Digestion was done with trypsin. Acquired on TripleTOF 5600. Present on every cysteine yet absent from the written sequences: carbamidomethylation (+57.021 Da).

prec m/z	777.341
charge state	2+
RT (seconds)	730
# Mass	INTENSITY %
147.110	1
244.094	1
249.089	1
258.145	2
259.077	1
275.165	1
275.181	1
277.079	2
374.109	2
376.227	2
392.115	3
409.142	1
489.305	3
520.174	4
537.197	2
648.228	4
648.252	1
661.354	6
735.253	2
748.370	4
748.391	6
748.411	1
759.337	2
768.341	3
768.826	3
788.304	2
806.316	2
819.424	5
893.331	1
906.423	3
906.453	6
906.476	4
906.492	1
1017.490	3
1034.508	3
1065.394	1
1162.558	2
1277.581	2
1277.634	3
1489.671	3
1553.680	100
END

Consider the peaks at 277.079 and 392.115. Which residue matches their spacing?
Observed 115.036, residue mass 115.027, matched to aspartate (D).

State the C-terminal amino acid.
Lysine [K].

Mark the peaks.
y1 = 147.11, y2 = 275.17, y3 = 376.23, y4 = 489.31, y6 = 661.35, y7 = 748.39, y8 = 819.42, y9 = 906.45, y10 = 1034.51, y11 = 1162.56, y12 = 1277.58, b2 = 277.08, b3 = 392.12, b4 = 520.17, b5 = 648.23, b6 = 735.25, b7 = 806.32, b8 = 893.33, b10 = 1065.39, y2-NH3 = 258.15, y10-NH3 = 1017.49, b2-H2O = 259.08, b3-H2O = 374.11, b7-H2O = 788.30, a2 = 249.09, precursor-H2O++ = 768.34, precursor-NH3++ = 768.83, precursor = 1553.68

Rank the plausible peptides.
M[Oxidation]EDQQSASGDLTQK [99%]

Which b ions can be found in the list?
b2, b3, b4, b5, b6, b7, b8 and b10.